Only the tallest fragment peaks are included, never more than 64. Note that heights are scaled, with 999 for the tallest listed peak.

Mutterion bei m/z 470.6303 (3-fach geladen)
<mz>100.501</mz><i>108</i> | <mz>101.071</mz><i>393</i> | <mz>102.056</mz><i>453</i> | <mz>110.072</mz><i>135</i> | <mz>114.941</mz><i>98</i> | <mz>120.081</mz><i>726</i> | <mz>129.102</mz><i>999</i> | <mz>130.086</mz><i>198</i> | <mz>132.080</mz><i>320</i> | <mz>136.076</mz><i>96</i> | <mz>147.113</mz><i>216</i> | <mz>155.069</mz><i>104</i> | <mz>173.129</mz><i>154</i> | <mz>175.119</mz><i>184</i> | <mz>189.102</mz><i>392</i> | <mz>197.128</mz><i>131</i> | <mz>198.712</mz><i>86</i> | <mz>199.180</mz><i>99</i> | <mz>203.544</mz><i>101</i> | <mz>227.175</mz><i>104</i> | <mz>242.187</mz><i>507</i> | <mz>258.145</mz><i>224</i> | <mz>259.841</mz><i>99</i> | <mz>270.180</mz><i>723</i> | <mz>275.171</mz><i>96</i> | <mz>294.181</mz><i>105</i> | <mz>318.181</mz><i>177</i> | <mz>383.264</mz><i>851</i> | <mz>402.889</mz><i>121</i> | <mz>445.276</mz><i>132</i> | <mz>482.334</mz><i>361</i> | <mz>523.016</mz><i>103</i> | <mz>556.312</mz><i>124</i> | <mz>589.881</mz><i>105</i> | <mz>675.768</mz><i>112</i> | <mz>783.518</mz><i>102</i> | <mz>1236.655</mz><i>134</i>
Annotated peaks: 147.113 is y1; 275.171 is y2; 445.276 is y4; 270.180 is b2; 383.264 is b3; 482.334 is b4; 130.086 is y1-NH3; 258.145 is y2-NH3; 556.312 is y5-NH3; 129.102 is a1; 242.187 is a2; 199.180 is int(LL-CO); 227.175 is int(LL); 101.071 is imm(Q); 102.056 is imm(E)
Suggested sequence: (cam)-VLLVLELQGLQK
Certainty: more likely than not
Precursor neutral mass: 1408.869 Da

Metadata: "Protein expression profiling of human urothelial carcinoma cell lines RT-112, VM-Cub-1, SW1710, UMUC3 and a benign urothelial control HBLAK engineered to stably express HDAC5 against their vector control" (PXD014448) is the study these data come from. Species of origin: Homo sapiens. Sample conditions: strain: HBLAK; material: cultured cells; genotype: empty vector control; health: benign urothelial; medium: CnT-Prime epithelial culture medium. Digestion of the proteins employed trypsin. Fragmentation by HCD; spectra measured on Q Exactive.